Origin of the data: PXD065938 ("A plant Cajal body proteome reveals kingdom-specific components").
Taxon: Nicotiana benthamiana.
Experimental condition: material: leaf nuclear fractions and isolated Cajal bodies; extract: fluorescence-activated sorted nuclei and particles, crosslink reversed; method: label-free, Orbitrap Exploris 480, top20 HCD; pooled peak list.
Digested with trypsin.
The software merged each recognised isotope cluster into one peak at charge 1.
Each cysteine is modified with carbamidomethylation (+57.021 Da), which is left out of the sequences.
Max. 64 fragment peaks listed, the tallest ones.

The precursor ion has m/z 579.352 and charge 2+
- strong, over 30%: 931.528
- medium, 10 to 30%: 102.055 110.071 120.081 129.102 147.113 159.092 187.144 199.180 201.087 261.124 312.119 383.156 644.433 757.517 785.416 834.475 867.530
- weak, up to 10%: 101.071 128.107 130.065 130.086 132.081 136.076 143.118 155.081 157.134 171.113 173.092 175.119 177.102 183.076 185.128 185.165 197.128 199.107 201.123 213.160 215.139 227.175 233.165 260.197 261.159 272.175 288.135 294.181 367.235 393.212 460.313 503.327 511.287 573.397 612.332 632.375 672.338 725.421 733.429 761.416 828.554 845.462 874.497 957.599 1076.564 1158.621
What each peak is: y8 931.528, a2 199.180, y8-CH4SO 867.530, y1 147.113, y7 834.475, b7 785.416, y1-H2O 129.102, y6 733.429, y1-NH3 130.086, b2 227.175, y2 260.197, int PTVM[+15.9949]NL 672.338
Putative IDs:
- LLPTVM[+15.9949]NLLK | confident, 99%
Elemental formula: C53H96N12O14S; Monoisotopic mass: 1156.6890 Da; Share of listed intensity explained: 39%; From protein: Protein ROOT HAIR DEFECTIVE 3 homolog (LOC104220115, A0A1U7W4M5); Measured neutral mass: 1156.689 Da